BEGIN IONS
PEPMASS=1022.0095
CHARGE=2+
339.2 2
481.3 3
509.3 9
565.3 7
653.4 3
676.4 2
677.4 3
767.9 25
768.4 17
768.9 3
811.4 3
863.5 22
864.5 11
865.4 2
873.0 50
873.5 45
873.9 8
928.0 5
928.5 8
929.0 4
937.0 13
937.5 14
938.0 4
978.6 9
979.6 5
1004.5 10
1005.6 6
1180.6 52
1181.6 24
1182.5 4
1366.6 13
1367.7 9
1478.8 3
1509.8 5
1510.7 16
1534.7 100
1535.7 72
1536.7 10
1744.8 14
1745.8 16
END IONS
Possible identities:
1. AVQPIPAWPNSAMDGYGLR (prob. 90%)
Modified residues: none | Molecular formula: C92H139N25O26S | Calculated mass: 2042.0044 Da | Precursor error: +0.0 ppm | Organism: Acidithiobacillus caldus | Neutral mass: 2042.004 Da
Explained peaks: 1534.7 y14; 1180.6 y11; 873.0 y16^2; 767.9 y14^2; 1181.6 y11+i; 863.5 b8; 1745.8 y16+i; 1744.8 y16; 1366.6 y12; 937.0 y17^2; 864.5 b8+i; 509.3 b5; 1367.7 y12+i; 565.3 y5; 928.0 y17-H2O^2; 481.3 a5; 677.4 b7; 811.4 y7; 1478.8 b14

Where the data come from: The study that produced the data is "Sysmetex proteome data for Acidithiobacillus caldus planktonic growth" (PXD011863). Taxon: Acidithiobacillus caldus. Experimental condition: material: planktonic cells. Proteolytic enzyme: trypsin. Run on LTQ Orbitrap Elite. MS2 resolution: low (0.5 m/z tolerance).